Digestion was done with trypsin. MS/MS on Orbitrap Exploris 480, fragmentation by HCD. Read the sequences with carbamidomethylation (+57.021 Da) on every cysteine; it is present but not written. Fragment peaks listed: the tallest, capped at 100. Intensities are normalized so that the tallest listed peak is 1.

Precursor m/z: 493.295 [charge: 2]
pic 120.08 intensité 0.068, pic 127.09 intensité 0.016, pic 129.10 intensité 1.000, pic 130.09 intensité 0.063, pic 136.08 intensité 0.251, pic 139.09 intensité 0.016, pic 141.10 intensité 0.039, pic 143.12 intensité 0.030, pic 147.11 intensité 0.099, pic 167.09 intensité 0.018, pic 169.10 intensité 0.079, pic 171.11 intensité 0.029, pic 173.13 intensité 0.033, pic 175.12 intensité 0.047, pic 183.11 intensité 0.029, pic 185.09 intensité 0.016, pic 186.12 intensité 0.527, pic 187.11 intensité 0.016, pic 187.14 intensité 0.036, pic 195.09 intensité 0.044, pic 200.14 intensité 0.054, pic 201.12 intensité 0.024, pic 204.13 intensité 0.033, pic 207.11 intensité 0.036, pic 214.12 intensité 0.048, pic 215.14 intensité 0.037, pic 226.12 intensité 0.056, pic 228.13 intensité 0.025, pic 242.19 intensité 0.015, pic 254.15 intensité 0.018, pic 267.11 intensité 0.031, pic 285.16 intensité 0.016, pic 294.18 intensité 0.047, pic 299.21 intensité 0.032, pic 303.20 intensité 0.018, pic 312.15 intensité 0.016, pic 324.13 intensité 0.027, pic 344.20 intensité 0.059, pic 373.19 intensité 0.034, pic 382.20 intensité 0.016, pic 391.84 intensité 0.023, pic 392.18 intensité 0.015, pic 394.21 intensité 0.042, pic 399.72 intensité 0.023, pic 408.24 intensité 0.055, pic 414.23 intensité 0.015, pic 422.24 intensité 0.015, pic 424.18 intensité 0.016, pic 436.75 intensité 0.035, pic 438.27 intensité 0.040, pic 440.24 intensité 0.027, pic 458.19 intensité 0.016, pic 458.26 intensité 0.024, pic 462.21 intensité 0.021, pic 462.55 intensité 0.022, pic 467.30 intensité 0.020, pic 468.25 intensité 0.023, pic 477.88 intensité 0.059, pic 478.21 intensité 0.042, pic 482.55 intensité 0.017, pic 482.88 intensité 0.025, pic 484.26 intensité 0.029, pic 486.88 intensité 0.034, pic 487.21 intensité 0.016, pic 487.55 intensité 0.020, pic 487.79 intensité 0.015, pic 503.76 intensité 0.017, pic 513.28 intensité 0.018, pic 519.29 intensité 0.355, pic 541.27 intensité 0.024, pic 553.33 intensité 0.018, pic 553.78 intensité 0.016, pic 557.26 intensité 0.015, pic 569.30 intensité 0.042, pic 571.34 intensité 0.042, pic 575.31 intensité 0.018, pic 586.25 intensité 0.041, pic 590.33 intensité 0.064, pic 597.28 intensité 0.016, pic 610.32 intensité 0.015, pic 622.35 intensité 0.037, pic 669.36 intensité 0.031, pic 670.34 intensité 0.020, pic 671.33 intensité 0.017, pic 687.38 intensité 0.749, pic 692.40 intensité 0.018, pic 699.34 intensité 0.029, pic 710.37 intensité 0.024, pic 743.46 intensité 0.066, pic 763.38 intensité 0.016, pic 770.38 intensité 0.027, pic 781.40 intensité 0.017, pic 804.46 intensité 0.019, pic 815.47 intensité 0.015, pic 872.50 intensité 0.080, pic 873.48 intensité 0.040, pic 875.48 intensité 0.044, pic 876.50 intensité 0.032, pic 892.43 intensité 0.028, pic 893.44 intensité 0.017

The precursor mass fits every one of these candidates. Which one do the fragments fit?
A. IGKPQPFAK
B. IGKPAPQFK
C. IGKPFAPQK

Best fit: B
Matched b and y ion counts: 10 for A, 15 for B and 10 for C.

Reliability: 99%
Ion assignments: imm F (120.08), y1-H2O (129.10), y1-NH3 (130.09), a2 (143.12), y1 (147.11), b2 (171.11), y2 (294.18), b3 (299.21), y6(2+) (344.20), internal PQF (373.19), internal PAPQ (394.21), y7-NH3(2+) (399.72), y7(2+) (408.24), y3 (422.24), y8(2+) (436.75), b5 (467.30), y4 (519.29), internal PAPQF (541.27), y5 (590.33), y6 (687.38), b7 (692.40), y7 (815.47), y8 (872.50)